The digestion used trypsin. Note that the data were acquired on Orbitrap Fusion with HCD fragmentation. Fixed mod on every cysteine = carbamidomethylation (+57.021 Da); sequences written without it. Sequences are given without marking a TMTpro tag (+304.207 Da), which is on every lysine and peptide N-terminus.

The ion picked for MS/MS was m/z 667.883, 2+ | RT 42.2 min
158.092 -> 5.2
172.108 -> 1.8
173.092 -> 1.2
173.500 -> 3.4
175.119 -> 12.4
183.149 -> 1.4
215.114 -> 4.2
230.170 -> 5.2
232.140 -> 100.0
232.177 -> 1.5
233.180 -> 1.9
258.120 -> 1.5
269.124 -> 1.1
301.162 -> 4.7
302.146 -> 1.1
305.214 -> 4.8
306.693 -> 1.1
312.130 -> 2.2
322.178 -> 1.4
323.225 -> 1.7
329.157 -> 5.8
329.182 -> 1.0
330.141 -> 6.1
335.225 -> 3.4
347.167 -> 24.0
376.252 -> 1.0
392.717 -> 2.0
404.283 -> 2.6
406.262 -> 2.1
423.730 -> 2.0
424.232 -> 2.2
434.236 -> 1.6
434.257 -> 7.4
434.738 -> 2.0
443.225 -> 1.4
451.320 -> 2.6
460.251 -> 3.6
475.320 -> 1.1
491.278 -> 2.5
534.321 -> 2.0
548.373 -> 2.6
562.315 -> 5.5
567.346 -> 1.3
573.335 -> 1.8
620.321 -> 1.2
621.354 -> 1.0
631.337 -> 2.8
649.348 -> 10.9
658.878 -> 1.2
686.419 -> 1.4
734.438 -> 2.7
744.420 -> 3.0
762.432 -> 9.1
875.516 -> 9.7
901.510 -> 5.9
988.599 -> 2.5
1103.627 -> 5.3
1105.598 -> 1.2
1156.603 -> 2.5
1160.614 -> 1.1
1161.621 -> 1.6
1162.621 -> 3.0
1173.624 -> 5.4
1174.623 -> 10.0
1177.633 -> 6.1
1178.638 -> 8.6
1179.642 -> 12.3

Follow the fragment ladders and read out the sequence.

Precursor (2+) at m/z 667.883: neutral mass 1333.751 Da.

y series, C-terminal residue first, counted from water plus a proton (19.018):
y1 175.119: +156.101 = R
y2 232.140: +57.021 = G
y3 347.167: +115.027 = D
y4 460.251: +113.084 = L/I
y5 573.335: +113.084 = L/I
y6 686.419: +113.084 = L/I
y(n) 901.510: +215.091 = a gap that could be N + T, or Q + S
From the last y ion up to MH+: 433.25 = E with the terminal +304.21

b series, N-terminal residue first, counted from a proton (1.007):
b1 434.257: +433.250 = E with the terminal +304.21
b2 491.278: +57.021 = G
b3 562.315: +71.037 = A
b4 649.348: +87.033 = S
b5 762.432: +113.084 = L/I
b6 875.516: +113.084 = L/I
b7 988.599: +113.083 = L/I
b8 1103.627: +115.028 = D
MH+ - H2O - last b ion: 213.12 = a gap that could be G + R, or N + V

The spectrum matches EGASILLDGR, whose calculated mass is 1333.753 Da. Caveat: nothing in these steps tells L from I.

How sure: very high, 99%
Interpreted peaks: 175.119 [y1], 232.140 [y2], 347.167 [y3], 460.251 [y4], 573.335 [y5], 686.419 [y6], 901.510 [y9], 434.257 [b1], 491.278 [b2], 562.315 [b3], 649.348 [b4], 762.432 [b5], 875.516 [b6], 988.599 [b7], 1103.627 [b8], 158.092 [y1-NH3], 215.114 [y2-NH3], 329.157 [y3-H2O], 330.141 [y3-NH3], 443.225 [y4-NH3], 631.337 [b4-H2O], 744.420 [b5-H2O], 406.262 [a1], 534.321 [a3], 621.354 [a4], 734.438 [a5], 658.878 [precursor-H2O++], 329.182 [int. GASI], 305.214 [whole tag]